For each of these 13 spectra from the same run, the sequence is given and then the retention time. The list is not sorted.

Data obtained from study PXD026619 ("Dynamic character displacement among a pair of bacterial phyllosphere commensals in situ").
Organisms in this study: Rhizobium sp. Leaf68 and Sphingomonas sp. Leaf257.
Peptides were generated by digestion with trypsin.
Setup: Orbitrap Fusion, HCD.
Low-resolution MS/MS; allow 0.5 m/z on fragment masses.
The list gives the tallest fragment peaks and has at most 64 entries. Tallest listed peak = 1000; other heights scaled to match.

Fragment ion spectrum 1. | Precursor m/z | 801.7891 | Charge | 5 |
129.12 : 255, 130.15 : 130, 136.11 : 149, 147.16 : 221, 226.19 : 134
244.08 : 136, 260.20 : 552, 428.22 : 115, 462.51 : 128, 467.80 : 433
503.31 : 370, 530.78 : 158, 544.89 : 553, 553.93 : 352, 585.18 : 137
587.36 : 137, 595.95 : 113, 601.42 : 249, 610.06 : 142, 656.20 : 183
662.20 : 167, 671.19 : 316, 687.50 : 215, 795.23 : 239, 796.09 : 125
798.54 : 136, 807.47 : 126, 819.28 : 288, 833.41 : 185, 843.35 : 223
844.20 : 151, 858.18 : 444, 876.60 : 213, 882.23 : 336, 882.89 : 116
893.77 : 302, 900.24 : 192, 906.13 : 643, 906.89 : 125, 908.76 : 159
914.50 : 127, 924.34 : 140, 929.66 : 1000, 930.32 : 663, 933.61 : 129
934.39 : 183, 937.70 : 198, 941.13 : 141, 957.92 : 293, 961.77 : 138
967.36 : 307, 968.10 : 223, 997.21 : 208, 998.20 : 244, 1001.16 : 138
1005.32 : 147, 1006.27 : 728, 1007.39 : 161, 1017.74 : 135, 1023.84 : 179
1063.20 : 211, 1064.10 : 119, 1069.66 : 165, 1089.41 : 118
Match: AM(ox)GHGDAYDATLAAFDKENPGAATIDRYEHLAIQDIK
Confidence in the match: 0.99
Peak annotations:
129.12 y1-H2O
136.11 immonium Y
147.16 y1
260.20 y2
467.80 b9 2+
503.31 y4
553.93 b11 2+
585.18 b6
656.20 b7
671.19 y18 3+
687.50 y6
807.47 y13 2+
819.28 b8
833.41 y22 3+
858.18 y14 2+
876.60 b17 2+
882.23 y23 3+
893.77 y15 2+
906.13 y24 3+
929.66 y25 3+
934.39 b9
937.70 y8
941.13 b18 2+
967.36 y26 3+
998.20 b19 2+
1001.16 y27 3+
1005.32 b10
1006.27 y18 2+
1063.20 y19 2+ or y29 3+
tR = 92.3 min

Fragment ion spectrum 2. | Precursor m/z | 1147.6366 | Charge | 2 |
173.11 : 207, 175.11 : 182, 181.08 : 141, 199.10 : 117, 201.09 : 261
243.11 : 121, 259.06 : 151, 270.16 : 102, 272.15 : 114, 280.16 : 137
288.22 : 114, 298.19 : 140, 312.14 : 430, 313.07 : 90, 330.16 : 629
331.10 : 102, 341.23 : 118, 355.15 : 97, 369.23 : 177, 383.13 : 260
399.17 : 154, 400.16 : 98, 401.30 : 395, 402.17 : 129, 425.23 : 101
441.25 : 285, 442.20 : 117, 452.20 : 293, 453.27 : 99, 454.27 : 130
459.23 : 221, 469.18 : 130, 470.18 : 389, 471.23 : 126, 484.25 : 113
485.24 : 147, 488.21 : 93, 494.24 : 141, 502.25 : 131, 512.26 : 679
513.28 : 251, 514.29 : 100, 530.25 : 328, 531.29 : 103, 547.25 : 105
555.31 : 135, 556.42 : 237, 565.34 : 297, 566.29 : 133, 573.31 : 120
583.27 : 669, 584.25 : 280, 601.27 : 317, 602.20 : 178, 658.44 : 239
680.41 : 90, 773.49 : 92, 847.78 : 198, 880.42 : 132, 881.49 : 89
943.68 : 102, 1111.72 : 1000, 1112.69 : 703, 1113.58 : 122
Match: SIEEAAPTVATLPAGLDSGILLR
Confidence in the match: 0.99
Peak annotations:
173.11 a2
175.11 y1
201.09 b2
270.16 y2-H2O
288.22 y2
312.14 b3-H2O
330.16 b3
401.30 y3
402.17 y3 isotope
441.25 b4-H2O
442.20 b4-H2O isotope
459.23 b4
502.25 a5
512.26 b5-H2O
513.28 b5-H2O isotope
530.25 b5
531.29 b5 isotope
556.42 y11 2+
573.31 a6
583.27 b6-H2O
584.25 b6-H2O isotope
601.27 b6
658.44 y6
680.41 b7-H2O
773.49 y7
880.42 b9-H2O
881.49 b9-H2O isotope
943.68 y9
1111.72 y11
1112.69 y11 isotope
tR = 102.3 min

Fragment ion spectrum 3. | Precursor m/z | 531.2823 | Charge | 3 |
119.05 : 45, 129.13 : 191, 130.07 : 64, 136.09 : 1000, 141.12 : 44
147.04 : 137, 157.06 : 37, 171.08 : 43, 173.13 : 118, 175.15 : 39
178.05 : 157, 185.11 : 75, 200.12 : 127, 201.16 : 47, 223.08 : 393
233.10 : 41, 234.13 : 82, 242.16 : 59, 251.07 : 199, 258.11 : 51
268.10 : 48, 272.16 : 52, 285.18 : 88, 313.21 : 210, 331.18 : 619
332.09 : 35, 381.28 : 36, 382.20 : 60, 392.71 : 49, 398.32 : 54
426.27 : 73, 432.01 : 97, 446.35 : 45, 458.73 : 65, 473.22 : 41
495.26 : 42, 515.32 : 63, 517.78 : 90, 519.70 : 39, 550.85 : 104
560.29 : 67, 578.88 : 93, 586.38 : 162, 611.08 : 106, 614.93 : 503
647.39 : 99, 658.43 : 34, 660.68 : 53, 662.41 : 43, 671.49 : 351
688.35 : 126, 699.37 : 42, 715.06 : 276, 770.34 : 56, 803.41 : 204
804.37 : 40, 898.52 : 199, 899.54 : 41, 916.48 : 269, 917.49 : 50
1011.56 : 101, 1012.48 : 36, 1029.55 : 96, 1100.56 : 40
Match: YSIGAALLDKNDPSK
Confidence in the match: 0.99
Peak annotations:
129.13 y1-H2O
136.09 immonium Y
147.04 y1
223.08 a2
233.10 b2-H2O
234.13 y2
251.07 b2
313.21 y3-H2O
331.18 y3
446.35 y4
458.73 y8 2+
515.32 y9 2+
550.85 y10 2+
560.29 y5
586.38 y11 2+
614.93 y12 2+
658.43 b7-H2O
662.41 y13-H2O 2+
671.49 y13 2+
688.35 y6
715.06 y14 2+
803.41 y7
804.37 y7 isotope
916.48 y8
917.49 y8 isotope
1011.56 y9-H2O
1029.55 y9
1100.56 y10
tR = 56.9 min

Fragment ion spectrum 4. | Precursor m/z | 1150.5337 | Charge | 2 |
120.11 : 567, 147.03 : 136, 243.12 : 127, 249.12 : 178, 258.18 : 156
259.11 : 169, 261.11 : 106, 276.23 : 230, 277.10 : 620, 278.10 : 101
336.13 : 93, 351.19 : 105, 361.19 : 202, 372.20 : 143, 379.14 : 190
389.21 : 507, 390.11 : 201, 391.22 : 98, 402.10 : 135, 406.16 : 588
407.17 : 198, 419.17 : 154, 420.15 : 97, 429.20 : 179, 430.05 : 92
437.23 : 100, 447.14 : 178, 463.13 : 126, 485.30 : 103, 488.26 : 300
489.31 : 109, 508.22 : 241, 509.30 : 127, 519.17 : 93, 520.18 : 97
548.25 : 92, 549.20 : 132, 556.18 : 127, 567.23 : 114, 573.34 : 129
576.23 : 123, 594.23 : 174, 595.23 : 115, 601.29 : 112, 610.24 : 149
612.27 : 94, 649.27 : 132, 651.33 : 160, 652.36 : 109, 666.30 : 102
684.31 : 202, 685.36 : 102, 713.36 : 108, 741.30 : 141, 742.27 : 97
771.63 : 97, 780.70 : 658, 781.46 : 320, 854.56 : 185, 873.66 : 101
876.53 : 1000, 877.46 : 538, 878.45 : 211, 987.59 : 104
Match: FEEMGFPEGSNAQPGAYVIEK
Confidence in the match: 0.99
Peak annotations:
147.03 y1
249.12 a2
258.18 y2-H2O
259.11 b2-H2O or y2-NH3
276.23 y2
277.10 b2
372.20 y3-NH3
389.21 y3
406.16 b3
407.17 b3 isotope
488.26 y4
489.31 y4 isotope
519.17 b4-H2O
576.23 b5-H2O
594.23 b5
651.33 y5
713.36 a6
741.30 b6
780.70 y15 2+
876.53 y8
877.46 y8 isotope
tR = 75.8 min

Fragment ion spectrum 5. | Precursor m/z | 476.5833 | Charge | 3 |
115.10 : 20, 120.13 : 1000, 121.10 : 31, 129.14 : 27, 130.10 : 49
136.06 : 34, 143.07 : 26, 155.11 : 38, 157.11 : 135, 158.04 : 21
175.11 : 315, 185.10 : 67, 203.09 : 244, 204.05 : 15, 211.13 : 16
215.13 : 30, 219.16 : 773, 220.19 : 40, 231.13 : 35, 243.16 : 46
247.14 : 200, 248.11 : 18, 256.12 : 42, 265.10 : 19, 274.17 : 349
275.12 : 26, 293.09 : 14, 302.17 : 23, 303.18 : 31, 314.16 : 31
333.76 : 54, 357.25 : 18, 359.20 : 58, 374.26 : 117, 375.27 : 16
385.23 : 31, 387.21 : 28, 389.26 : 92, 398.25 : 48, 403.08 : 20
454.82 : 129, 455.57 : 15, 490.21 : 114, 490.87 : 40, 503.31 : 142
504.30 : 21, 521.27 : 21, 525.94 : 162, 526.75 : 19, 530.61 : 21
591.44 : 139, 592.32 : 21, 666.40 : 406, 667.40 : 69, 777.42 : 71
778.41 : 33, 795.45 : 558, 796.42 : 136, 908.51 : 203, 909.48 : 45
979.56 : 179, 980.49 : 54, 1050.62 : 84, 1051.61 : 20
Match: FVMAAIEYEAKR
Confidence in the match: 0.99
Peak annotations:
120.13 immonium F
136.06 immonium Y
157.11 y1-H2O
175.11 y1
219.16 a2
247.14 b2
303.18 y2
333.76 y5 2+
374.26 y3
375.27 y3 isotope
398.25 y6 2+
454.82 y7 2+
490.21 y8 2+
503.31 y4
504.30 y4 isotope
525.94 y9 2+
591.44 y10 2+
666.40 y5
667.40 y5 isotope
777.42 y6-H2O
795.45 y6
796.42 y6 isotope
908.51 y7
909.48 y7 isotope
979.56 y8
980.49 y8 isotope
1050.62 y9
1051.61 y9 isotope
tR = 60.1 min

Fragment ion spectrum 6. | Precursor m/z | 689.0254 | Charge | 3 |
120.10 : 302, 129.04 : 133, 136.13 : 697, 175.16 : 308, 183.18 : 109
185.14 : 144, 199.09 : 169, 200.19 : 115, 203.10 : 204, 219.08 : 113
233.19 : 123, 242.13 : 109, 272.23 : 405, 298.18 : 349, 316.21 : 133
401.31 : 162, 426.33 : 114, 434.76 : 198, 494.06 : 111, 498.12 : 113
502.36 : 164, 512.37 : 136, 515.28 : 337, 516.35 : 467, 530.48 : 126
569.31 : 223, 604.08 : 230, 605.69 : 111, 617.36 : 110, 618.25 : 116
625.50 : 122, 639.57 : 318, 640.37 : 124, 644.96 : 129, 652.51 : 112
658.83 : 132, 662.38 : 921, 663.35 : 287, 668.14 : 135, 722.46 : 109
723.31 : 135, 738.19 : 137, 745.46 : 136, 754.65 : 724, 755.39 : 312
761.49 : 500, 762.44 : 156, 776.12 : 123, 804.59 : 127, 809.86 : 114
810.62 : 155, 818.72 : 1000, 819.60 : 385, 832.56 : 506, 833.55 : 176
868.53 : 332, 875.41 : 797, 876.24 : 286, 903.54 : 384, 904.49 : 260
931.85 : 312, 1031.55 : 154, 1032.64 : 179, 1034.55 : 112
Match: NLKGVIENYMAAVFNEPR
Confidence in the match: 0.99
Peak annotations:
120.10 immonium F
136.13 immonium Y
175.16 y1
272.23 y2
401.31 y3
434.76 b8 2+
512.37 b5
515.28 y4
516.35 b9 2+
617.36 b11 2+
625.50 b6
662.38 y5
663.35 y5 isotope
761.49 y6
762.44 y6 isotope
776.12 b14 2+
832.56 y7
833.55 y7 isotope
868.53 b8
903.54 y8
904.49 y8 isotope
1031.55 b9
1034.55 y9
tR = 103.7 min

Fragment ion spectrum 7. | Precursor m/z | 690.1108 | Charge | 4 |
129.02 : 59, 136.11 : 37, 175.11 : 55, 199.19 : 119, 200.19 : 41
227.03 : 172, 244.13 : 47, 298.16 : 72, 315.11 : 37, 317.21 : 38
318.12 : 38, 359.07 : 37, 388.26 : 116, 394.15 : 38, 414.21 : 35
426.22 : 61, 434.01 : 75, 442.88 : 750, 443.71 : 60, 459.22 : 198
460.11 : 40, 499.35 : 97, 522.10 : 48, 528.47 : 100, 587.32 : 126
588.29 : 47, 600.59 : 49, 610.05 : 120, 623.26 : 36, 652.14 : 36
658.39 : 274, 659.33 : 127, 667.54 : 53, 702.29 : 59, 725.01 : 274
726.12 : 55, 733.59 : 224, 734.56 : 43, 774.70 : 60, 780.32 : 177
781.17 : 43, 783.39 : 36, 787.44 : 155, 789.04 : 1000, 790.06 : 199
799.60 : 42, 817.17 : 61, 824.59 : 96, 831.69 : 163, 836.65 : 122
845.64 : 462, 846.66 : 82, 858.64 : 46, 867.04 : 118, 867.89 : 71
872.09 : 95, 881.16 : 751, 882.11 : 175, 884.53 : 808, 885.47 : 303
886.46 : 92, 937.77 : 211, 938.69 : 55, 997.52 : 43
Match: KGDVGTLREVYDDQLALPEAQAAAAR
Confidence in the match: 0.99
Peak annotations:
136.11 immonium Y
175.11 y1
317.21 y3
388.26 y4
442.88 y9 2+
459.22 y5
460.11 y5 isotope
499.35 y10 2+
528.47 b10 2+
587.32 y6
588.29 y6 isotope
610.05 b11 2+
658.39 y7
659.33 y7 isotope
667.54 b12 2+
725.01 b13 2+
787.44 y8
789.04 b14 2+
836.65 b15-H2O 2+
845.64 b15 2+
872.09 b16-H2O 2+
881.16 b16 2+
884.53 y9
885.47 y9 isotope
937.77 b17 2+
997.52 y10
tR = 69.4 min

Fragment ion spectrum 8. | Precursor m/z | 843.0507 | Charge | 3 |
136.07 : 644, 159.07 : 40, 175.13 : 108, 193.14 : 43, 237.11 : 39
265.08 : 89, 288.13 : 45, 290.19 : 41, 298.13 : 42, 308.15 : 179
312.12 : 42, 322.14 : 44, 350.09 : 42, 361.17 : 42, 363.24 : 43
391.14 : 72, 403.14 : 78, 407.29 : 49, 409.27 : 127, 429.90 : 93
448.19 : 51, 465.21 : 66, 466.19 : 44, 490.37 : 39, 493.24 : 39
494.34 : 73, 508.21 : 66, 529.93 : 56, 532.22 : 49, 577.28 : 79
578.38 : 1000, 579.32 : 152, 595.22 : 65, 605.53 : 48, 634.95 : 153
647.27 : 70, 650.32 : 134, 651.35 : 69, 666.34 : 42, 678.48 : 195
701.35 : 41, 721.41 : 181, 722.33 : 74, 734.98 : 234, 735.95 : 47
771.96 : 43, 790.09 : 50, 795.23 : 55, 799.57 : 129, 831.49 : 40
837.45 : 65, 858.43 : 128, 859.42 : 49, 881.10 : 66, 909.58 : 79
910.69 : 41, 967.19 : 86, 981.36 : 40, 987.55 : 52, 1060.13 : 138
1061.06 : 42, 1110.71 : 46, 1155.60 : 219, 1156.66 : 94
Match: SGYTGEDGYEISIPAEHAAAFADR
Confidence in the match: 0.99
Peak annotations:
136.07 immonium Y
175.13 y1
308.15 b3
361.17 y3
391.14 b4-H2O
409.27 b4
429.90 y8 2+
448.19 b5-H2O
494.34 y9 2+
508.21 y4
577.28 b6-H2O
578.38 y11 2+
579.32 y5
595.22 b6
634.95 y12 2+
650.32 y6
651.35 y6 isotope
678.48 y13 2+
721.41 y7
722.33 y7 isotope
734.98 y14 2+
799.57 y15 2+
858.43 y8
859.42 y8 isotope
881.10 y16 2+
909.58 y17 2+
967.19 y18 2+
987.55 y9
1060.13 y20 2+
1155.60 y11
1156.66 y11 isotope
tR = 72.3 min

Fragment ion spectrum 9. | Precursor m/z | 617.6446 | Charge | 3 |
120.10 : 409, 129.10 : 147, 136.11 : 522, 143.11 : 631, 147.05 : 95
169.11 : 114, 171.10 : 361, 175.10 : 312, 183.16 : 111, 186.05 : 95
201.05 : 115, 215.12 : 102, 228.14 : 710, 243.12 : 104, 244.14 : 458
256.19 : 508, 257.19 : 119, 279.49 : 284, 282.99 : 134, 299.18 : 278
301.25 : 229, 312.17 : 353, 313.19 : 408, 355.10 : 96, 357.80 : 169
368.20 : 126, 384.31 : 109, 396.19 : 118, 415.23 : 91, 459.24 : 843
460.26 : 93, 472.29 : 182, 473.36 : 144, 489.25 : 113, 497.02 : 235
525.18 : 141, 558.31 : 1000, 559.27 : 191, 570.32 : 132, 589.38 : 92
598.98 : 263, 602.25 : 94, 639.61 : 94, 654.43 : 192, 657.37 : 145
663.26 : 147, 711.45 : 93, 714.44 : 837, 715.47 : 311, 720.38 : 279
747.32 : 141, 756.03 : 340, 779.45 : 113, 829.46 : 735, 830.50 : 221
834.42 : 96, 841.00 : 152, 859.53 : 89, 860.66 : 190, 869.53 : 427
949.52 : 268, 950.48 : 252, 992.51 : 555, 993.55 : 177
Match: IGGLANEGFYDGVVFHR
Confidence in the match: 0.99
Peak annotations:
120.10 immonium F
136.11 immonium Y
143.11 a2
171.10 b2
175.10 y1
228.14 b3
312.17 y2
357.80 y6 2+
384.31 a5
415.23 y7 2+
459.24 y3
460.26 y3 isotope
497.02 y8 2+
558.31 y4
559.27 y4 isotope
570.32 y9 2+
598.98 y10 2+
654.43 y11-H2O 2+
657.37 y5
663.26 y11 2+
711.45 y12-H2O 2+
714.44 y6
715.47 y6 isotope
720.38 y12 2+
756.03 y13 2+
829.46 y7
830.50 y7 isotope
841.00 y15 2+
859.53 b9
869.53 y16 2+
992.51 y8
993.55 y8 isotope
tR = 77.8 min

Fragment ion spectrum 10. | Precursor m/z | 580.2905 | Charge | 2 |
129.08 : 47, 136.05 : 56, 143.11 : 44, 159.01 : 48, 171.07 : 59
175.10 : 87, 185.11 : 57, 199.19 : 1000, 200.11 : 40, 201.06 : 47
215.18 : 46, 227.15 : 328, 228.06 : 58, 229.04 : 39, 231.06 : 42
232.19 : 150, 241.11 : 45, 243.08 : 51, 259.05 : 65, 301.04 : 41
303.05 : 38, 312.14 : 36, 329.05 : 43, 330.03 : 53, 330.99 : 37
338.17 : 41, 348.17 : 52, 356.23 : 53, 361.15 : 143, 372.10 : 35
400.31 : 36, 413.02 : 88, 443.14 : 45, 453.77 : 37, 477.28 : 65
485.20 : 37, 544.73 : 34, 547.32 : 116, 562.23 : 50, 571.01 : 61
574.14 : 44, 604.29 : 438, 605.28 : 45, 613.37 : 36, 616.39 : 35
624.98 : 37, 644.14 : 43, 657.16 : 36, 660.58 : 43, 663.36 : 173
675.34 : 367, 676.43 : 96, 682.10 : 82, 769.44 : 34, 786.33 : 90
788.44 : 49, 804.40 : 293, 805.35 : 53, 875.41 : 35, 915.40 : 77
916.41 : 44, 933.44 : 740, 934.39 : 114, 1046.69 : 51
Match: LIEEAGWEGR
Confidence in the match: 0.99
Peak annotations:
159.01 immonium W
175.10 y1
199.19 a2
215.18 y2-NH3
227.15 b2
232.19 y2
356.23 b3
361.15 y3
485.20 b4
547.32 y4
604.29 y5
605.28 y5 isotope
613.37 b6
675.34 y6
676.43 y6 isotope
786.33 y7-H2O
804.40 y7
805.35 y7 isotope
915.40 y8-H2O
933.44 y8
934.39 y8 isotope
tR = 44.7 min

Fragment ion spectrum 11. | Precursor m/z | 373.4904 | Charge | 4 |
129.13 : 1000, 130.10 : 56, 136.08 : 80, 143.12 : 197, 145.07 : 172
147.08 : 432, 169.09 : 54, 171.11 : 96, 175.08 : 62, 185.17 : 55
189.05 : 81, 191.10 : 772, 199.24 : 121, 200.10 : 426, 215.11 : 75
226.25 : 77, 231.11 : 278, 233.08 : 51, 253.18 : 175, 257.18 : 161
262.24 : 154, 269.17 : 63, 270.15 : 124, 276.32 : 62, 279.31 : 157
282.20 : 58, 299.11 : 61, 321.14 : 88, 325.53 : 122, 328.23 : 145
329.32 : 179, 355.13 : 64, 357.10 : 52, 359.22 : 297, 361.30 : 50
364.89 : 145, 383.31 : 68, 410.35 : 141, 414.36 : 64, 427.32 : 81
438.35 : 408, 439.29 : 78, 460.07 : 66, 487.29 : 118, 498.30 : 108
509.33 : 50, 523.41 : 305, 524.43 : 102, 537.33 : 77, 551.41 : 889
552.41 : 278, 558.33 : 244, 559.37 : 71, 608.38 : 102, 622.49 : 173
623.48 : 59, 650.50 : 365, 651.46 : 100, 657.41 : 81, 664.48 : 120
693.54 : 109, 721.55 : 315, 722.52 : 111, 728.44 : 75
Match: LLRPALVAVAKKPD
Confidence in the match: 0.99
Peak annotations:
199.24 a2
231.11 y2
329.32 y6 2+
359.22 y3
364.89 y7 2+
383.31 b3
414.36 y8 2+
487.29 y4
551.41 b5
552.41 b5 isotope
558.33 y5
559.37 y5 isotope
657.41 y6
664.48 b6
728.44 y7
tR = 45.7 min

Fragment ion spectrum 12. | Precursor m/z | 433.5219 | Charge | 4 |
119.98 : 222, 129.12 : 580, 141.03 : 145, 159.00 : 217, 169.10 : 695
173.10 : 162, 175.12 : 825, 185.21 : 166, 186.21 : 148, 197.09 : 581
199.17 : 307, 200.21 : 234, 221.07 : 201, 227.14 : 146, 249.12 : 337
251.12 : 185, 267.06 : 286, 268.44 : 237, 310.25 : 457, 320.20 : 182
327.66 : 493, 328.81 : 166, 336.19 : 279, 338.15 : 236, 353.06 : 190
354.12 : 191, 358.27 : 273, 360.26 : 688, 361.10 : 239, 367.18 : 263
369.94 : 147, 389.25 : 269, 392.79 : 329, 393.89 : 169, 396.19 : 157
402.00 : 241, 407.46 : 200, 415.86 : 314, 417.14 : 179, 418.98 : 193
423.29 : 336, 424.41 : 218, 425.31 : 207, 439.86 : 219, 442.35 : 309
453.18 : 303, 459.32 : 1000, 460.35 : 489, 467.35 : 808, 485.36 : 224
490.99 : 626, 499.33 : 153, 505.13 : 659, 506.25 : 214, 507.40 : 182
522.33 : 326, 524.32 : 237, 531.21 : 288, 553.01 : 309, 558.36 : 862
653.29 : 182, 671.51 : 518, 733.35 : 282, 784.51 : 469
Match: EHSVAKVPVLLVVGKR
Confidence in the match: 0.99
Peak annotations:
175.12 y1
227.14 b4 2+
249.12 b2-H2O
267.06 b2
327.66 y9 3+
336.19 y6 2+ or b3-H2O
354.12 b3
360.26 y3
361.10 y3 isotope
392.79 y7 2+
442.35 y8 2+
453.18 b4
459.32 y4
490.99 y9 2+
524.32 b5
558.36 y5
671.51 y6
733.35 b7-H2O or y14 2+
784.51 y7
tR = 55.3 min

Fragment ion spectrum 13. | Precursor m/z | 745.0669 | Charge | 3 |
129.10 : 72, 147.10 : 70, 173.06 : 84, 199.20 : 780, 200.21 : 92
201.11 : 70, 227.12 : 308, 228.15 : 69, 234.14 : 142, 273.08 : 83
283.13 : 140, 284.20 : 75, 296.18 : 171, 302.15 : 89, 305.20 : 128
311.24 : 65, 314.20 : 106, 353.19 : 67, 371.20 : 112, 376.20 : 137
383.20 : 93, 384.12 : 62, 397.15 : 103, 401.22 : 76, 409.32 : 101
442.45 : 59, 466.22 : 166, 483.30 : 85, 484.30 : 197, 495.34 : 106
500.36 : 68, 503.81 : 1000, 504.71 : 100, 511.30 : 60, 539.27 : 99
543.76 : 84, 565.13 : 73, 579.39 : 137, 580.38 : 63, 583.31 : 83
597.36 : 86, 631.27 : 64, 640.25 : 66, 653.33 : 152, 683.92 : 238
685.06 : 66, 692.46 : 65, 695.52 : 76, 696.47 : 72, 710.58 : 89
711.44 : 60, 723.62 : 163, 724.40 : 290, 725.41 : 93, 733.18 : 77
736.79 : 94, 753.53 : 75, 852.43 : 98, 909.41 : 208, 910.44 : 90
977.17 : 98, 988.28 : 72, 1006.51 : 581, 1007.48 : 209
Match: IISITSIVGATGNPGQANYAASK
Confidence in the match: 0.99
Peak annotations:
129.10 y1-H2O
147.10 y1
199.20 a2
227.12 b2
234.14 y2
296.18 b3-H2O
305.20 y3
314.20 b3
376.20 y4
409.32 b4-H2O
500.36 a5
503.81 y10 2+
539.27 y5
597.36 b6-H2O
640.25 y13 2+
653.33 y6
724.40 y7
725.41 y7 isotope
753.53 y16 2+
852.43 y8
909.41 y9
910.44 y9 isotope
1006.51 y10
1007.48 y10 isotope
tR = 85.8 min